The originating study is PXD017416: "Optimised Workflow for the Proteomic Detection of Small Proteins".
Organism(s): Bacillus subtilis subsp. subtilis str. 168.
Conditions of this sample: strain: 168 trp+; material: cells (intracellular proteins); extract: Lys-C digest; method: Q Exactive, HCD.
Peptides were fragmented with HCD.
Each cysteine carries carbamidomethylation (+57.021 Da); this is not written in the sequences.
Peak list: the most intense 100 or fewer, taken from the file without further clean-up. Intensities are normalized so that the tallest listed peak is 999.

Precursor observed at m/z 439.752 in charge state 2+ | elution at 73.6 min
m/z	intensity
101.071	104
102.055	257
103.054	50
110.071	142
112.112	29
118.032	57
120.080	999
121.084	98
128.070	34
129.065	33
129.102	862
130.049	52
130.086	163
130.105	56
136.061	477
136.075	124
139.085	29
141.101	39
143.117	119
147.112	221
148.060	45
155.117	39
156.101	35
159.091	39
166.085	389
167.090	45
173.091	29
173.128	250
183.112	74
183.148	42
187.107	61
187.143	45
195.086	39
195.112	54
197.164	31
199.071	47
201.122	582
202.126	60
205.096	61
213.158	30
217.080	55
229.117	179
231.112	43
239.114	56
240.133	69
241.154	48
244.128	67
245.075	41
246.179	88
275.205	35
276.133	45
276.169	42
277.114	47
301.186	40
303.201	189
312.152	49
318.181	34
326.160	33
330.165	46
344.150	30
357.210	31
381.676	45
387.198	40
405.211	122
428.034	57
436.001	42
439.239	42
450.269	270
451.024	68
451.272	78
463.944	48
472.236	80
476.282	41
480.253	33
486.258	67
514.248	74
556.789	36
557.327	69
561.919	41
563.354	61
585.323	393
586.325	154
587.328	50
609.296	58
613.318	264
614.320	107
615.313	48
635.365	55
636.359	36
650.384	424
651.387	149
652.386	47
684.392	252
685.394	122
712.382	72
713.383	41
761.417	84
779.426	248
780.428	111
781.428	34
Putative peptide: VESIFGVK [99%]
Modifications: none
Elemental formula: C41H67N9O12
Calculated mass: 877.4909 Da
Explained intensity: 49%
Backbone bonds with an ion: 7 of 7
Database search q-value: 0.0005
From protein: Large ribosomal subunit protein uL23 (rplW, P42924)
Protein positions: 43-50
Taxon: Bacillus subtilis
Observed mass: 877.489 Da
Termini: one end was not made by the enzyme
Fragment matches: 147.112 [y1], 246.179 [y2], 303.201 [y3], 450.269 [y4], 563.354 [y5], 650.384 [y6], 779.426 [y7], 229.117 [b2], 129.102 [y1-H2O], 130.086 [y1-NH3], 761.417 [y7-H2O], 615.313 [b6-H2O], 201.122 [a2], 312.152 [internal ESI-H2O], 318.181 [internal IFG], 330.165 [internal ESI], 405.211 [internal SIFG], 102.055 [imm. E], 120.080 [imm. F], 121.084 [imm. F isotope], 130.105 [y1-H2O isotope], 202.126 [a2 isotope], 451.272 [y4 isotope], 651.387 [y6 isotope], 652.386 [y6 2nd isotope], 780.428 [y7 isotope], 781.428 [y7 2nd isotope]